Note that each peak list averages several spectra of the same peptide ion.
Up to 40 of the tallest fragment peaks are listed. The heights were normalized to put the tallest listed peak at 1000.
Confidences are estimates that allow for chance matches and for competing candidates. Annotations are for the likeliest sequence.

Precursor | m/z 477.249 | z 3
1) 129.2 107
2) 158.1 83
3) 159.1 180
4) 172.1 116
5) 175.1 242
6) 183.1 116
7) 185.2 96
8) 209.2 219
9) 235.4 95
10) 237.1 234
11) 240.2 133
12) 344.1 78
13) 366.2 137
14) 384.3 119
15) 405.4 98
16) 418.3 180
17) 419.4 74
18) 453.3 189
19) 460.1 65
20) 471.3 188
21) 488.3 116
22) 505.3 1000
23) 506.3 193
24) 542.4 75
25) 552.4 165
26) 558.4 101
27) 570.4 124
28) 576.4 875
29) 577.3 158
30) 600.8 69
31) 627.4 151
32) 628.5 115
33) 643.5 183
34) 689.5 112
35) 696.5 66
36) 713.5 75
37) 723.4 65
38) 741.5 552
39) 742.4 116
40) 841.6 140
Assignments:
imm W	159.1
y1	175.1
a2	209.2
b2	237.1
y2-NH3	344.1
b3-H2O	366.2
b3	384.3
y3	418.3
b4-H2O	453.3
b4	471.3
y4-NH3	488.3
y4	505.3
y4 iso1	506.3
a5	542.4
b5-H2O	552.4
y5-H2O	558.4
b5	570.4
y5	576.4
y5 iso1	577.3
b6	627.4
y6	689.5
a7	713.5
b7-H2O	723.4
b7	741.5
b7 iso1	742.4
ID: HVFSVGNLASGWR, 99%
Elemental formula: C65H96N20O17; Theoretical neutral mass: 1428.7262 Da; Backbone bonds with an ion: 10 of 12; Order not fixed by the main ion series: H1-V2, G11-W12

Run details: Organism: Zea mays. Ion dissociation was performed by HCD. The fragment scans are low resolution (about ±0.5 m/z).